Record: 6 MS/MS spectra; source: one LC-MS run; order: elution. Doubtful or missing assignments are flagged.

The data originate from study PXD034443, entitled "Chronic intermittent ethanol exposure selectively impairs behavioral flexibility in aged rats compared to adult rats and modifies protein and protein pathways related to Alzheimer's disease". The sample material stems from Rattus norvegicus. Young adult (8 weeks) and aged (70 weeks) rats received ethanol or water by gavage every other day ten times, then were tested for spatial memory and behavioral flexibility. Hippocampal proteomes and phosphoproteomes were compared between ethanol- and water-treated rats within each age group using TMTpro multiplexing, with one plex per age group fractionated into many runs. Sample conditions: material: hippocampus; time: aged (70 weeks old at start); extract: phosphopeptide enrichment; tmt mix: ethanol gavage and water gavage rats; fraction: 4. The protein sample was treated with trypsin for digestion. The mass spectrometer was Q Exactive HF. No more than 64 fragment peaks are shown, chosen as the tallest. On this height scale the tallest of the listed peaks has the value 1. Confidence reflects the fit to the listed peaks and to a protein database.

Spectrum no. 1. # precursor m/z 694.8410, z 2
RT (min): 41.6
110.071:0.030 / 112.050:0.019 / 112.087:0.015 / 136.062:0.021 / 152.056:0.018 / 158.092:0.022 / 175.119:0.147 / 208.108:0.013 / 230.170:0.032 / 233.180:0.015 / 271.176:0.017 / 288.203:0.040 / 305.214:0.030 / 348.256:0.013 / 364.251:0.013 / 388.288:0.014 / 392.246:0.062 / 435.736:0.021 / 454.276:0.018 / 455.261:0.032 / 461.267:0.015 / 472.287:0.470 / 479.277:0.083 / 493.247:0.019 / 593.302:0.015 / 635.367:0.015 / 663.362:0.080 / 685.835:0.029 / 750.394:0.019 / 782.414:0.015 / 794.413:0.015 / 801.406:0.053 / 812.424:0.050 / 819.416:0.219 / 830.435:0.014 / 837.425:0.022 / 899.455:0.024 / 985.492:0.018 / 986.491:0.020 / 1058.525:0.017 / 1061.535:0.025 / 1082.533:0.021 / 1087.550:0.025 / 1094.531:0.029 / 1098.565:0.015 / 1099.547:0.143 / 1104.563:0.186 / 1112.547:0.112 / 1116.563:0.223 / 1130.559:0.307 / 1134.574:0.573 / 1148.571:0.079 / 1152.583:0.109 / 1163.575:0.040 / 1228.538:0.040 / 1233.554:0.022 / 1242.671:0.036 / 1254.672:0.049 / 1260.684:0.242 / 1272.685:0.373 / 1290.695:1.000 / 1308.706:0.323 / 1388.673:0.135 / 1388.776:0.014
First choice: [TMTpro]-SSPSSS[Phospho]PSLR
Probability: 0.98
Modifications: a TMTpro tag on the N-terminus and phosphorylation on S6
Share of listed intensity explained: 26%
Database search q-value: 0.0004
Order not fixed by the main ion series: P3-S4, P7-S8
Fragment assignments: 112.087 = imm R-17, 158.092 = y1-17, 175.119 = y1, 271.176 = y2-17, 288.203 = y2, 305.214 = tag ion, 364.251 = a1, 392.246 = b1, 454.276 = y4-18, 455.261 = y4-17, 461.267 = b2-18, 472.287 = y4, 479.277 = b2, 635.367 = a4, 663.362 = b4, 685.835 = prec-18^2+, 750.394 = b5, 812.424 = y8-98, 819.416 = b6-98, 899.455 = y9-98, 1388.673 = prec

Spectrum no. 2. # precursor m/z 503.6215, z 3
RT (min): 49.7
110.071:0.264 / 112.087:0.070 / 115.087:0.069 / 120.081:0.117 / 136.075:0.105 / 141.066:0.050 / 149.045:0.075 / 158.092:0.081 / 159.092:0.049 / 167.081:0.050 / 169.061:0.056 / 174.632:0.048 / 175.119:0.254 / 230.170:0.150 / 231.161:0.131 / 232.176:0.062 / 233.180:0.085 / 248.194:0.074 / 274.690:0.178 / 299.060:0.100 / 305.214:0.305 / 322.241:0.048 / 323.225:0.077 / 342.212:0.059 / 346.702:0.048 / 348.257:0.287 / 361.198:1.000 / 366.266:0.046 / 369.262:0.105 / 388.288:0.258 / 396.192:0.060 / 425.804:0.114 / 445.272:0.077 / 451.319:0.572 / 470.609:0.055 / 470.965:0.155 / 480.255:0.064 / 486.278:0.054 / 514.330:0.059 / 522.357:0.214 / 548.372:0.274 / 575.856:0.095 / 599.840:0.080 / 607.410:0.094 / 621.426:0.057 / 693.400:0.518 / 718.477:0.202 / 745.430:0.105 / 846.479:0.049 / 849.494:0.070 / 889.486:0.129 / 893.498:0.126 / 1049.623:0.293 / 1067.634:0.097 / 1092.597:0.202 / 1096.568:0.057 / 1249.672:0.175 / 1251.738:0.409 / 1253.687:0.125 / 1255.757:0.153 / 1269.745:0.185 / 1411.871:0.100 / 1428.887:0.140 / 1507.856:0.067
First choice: [TMTpro]-RYS[Phospho]PVAK[TMTpro]
Probability: 0.98
Modifications: a TMTpro tag on the N-terminus, phosphorylation on S3 and a TMTpro tag on K7
Share of listed intensity explained: 25%
Order not fixed by the main ion series: Y2-S3
Fragment assignments: 112.087 = imm R-17, 136.075 = imm Y, 231.161 = b1^2+, 305.214 = tag ion, 396.192 = b3^2+, 451.319 = y1, 470.965 = prec-98^3+, 522.357 = y2, 621.426 = y3, 693.400 = b3-98, 718.477 = y4

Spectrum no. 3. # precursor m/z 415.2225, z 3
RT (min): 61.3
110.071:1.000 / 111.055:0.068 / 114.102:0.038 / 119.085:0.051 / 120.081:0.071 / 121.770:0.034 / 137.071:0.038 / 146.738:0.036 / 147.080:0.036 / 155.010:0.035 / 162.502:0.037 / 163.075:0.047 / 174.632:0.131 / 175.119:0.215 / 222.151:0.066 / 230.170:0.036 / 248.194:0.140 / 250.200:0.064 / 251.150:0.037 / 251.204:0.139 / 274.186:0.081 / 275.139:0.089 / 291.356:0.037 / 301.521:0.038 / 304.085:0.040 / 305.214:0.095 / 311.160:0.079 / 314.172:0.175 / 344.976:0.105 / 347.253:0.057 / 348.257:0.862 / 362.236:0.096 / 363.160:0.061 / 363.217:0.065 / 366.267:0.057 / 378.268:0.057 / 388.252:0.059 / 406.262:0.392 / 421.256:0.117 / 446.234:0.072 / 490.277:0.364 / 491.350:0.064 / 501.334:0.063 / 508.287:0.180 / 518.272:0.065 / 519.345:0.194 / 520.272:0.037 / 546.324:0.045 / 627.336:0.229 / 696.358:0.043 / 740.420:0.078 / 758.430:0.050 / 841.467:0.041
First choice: [TMTpro]-TLHS[Phospho]FVR
Probability: 0.98
Modifications: a TMTpro tag on the N-terminus and phosphorylation on S4
Share of listed intensity explained: 52%
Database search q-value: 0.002
Order not fixed by the main ion series: H3-S4
Fragment assignments: 110.071 = imm H, 120.081 = imm F, 175.119 = y1, 251.150 = int(LH), 274.186 = y2, 305.214 = tag ion, 314.172 = y5-98^2+, 363.160 = y5^2+, 363.217 = b4-98^2+, 378.268 = a1, 406.262 = b1, 421.256 = y3, 490.277 = y4-98, 491.350 = a2, 501.334 = b2-18, 519.345 = b2, 627.336 = y5-98, 740.420 = y6-98

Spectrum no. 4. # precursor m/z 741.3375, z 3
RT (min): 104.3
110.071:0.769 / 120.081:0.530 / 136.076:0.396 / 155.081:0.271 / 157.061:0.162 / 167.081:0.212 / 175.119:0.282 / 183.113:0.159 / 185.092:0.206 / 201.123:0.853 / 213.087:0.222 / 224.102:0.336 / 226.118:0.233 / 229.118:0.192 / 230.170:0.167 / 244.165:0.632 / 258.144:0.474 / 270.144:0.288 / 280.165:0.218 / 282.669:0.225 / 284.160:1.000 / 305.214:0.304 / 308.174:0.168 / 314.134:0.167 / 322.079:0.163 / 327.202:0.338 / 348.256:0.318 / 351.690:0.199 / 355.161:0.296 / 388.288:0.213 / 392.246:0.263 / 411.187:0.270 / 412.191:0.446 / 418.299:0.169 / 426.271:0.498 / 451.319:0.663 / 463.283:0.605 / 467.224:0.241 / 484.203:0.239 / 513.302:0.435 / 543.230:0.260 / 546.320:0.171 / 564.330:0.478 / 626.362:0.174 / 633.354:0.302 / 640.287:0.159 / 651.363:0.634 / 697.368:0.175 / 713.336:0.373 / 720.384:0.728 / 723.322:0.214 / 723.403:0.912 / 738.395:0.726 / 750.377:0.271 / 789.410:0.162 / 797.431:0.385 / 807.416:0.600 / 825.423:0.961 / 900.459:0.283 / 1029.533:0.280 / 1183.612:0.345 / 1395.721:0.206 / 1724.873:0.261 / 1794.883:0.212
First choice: [TMTpro]-SATSSSPGS[Phospho]PIHSLETS[Phospho]L
Probability: 0.65
Other contenders: [TMTpro]-SATSSSPGS[Phospho]PIHS[Phospho]LETSL (0.10); [TMTpro]-SATSSSPGS[Phospho]PIHSLET[Phospho]SL (0.05); [TMTpro]-SATSSSPGS[Phospho]PLHSLET[Phospho]SL (0.05)
Fragment assignments (first sequence): 110.071 = imm H, 201.123 = y2-98, 305.214 = tag ion, 322.079 = int(PGS[Phospho]), 392.246 = b1, 463.283 = b2, 467.224 = int(HSLE), 546.320 = b3-18, 564.330 = b3, 633.354 = b4-18, 651.363 = b4, 720.384 = b5-18, 738.395 = b5, 797.431 = a6, 807.416 = b6-18, 825.423 = b6, 1395.721 = b12-98, 1724.873 = b15-98

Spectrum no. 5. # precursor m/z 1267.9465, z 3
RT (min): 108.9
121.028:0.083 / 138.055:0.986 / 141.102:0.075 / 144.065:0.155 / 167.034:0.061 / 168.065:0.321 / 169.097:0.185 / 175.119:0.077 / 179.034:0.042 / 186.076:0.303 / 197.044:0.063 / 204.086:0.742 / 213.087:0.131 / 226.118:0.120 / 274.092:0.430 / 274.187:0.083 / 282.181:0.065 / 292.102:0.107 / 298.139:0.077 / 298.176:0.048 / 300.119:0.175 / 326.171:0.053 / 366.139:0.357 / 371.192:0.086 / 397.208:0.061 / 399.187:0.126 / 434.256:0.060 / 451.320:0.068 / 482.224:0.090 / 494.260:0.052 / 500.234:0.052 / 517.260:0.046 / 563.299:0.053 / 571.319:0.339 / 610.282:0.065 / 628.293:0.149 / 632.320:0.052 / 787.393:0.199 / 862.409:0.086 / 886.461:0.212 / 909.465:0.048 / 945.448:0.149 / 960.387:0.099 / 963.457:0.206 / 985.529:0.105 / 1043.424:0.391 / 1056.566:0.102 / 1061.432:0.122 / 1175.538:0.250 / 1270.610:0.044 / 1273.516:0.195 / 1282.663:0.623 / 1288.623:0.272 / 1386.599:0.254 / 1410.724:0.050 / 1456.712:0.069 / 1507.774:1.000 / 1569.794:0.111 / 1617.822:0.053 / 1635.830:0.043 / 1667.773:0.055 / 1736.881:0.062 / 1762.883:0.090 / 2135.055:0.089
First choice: [TMTpro]-EES[Phospho]TETPDIPAIPSDVTQPQPEAVVSEPAEVR
Probability: 0.80
Other contenders: [TMTpro]-EEST[Phospho]ETPDIPAIPSDVTQPQPEAVVSEPAEVR (0.20)
Too few site-determining ions to place the modification firmly.
Fragment assignments (first sequence): 141.102 = int(PA-28), 169.097 = int(PA), 175.119 = y1, 213.087 = int(PD), 226.118 = int(QP), 274.187 = y2, 282.181 = int(IPA), 298.139 = int(PEA), 298.176 = int(IPS), 300.119 = int(PSD), 326.171 = int(PDI), 397.208 = int(DIPA), 399.187 = int(PSDV), 434.256 = b1, 494.260 = int(PDIPA), 500.234 = int(PSDVT), 563.299 = b2, 571.319 = y5, 628.293 = int(PSDVTQ), 632.320 = b3-98, 787.393 = y7, 862.409 = b5-98, 886.461 = y8, 909.465 = y17-18^2+, 960.387 = b5, 963.457 = b6-98, 985.529 = y9, 1043.424 = b6-18, 1056.566 = y10, 1061.432 = b6, 1175.538 = b8-98, 1273.516 = b8, 1282.663 = y12, 1288.623 = b9-98, 1386.599 = b9, 1410.724 = y13, 1456.712 = b11-98, 1507.774 = y14, 1569.794 = b12-98, 1617.822 = y15-18, 1635.830 = y15, 1667.773 = b12, 1736.881 = y16, 2135.055 = y20

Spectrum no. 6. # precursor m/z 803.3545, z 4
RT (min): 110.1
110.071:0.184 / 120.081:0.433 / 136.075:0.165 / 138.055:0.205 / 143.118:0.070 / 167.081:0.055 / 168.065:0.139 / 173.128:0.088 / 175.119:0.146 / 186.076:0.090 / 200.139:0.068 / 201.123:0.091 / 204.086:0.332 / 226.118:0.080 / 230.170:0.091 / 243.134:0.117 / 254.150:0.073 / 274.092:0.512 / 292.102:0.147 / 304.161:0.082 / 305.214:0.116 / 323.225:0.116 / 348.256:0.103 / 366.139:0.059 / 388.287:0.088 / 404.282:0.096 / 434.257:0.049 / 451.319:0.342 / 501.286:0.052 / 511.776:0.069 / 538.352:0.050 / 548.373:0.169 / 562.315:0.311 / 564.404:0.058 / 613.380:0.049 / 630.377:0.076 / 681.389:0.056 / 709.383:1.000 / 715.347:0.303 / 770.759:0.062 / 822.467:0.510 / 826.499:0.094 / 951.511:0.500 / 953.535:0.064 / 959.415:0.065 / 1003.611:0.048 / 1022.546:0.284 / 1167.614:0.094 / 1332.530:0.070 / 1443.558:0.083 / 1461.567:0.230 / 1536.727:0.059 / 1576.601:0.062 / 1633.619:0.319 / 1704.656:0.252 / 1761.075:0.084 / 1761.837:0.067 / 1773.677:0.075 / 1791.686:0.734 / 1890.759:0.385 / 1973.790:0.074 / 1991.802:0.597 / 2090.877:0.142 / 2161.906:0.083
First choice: [TMTpro]-EQFLEAVTVSAGDEEEDEDGS[Phospho]REER
Probability: 0.98
Modifications: a TMTpro tag on the N-terminus and phosphorylation on S21
Share of listed intensity explained: 62%
Order not fixed by the main ion series: V7-E23
Fragment assignments: 120.081 = imm F, 173.128 = int(VT-28), 175.119 = y1, 201.123 = int(VT), 243.134 = int(LE), 304.161 = y2, 305.214 = tag ion, 434.257 = b1, 562.315 = b2, 681.389 = a3, 709.383 = b3, 715.347 = y6-98, 822.467 = b4, 951.511 = b5, 959.415 = y8-98, 1022.546 = b6, 1332.530 = y11-98, 1461.567 = y12-98, 1576.601 = y13-98, 1633.619 = y14-98, 1704.656 = y15-98, 1791.686 = y16-98, 1890.759 = y17-98, 1991.802 = y18-98, 2090.877 = y19-98, 2161.906 = y20-98